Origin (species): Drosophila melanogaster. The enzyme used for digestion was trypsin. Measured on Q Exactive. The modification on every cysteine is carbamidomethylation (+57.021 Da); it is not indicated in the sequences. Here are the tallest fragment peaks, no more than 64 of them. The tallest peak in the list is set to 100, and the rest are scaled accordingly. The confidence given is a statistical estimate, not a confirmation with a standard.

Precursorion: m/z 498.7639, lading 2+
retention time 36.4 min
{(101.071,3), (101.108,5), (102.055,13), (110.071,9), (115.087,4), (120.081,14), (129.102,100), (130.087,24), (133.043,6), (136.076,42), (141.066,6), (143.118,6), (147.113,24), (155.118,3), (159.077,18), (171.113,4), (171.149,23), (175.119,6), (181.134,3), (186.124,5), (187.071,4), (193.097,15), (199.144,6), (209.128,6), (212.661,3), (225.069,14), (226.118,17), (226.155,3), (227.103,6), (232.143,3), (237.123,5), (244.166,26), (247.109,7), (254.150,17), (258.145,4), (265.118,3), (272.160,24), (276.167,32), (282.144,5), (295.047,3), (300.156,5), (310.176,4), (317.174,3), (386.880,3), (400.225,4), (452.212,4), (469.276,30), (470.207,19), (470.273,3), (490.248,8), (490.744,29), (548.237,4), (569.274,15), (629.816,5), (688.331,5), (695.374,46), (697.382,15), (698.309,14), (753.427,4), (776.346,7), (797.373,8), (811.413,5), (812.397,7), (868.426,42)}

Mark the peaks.
a(1) = 101.108, immonium E = 102.055, y(1)-18 = 129.102, y(1)-17 = 130.087, immonium C(cam) = 133.043, immonium Y = 136.076, y(1) = 147.113, b(2) = 186.124, internal GIE-18 = 282.144, internal GIE = 300.156, y(2) = 310.176, y(3) = 470.207, prec-17(2+) = 490.248, y(4) = 569.274, y(7) = 868.426

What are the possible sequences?
KGIEVCYK [99%]

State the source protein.
AT05366p (bs29f09.y1, Q86BK2), residues 223 to 230; it is shared, with other genes numbering 1.

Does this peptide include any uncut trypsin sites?
No cut occurred after K1, so the count is 1.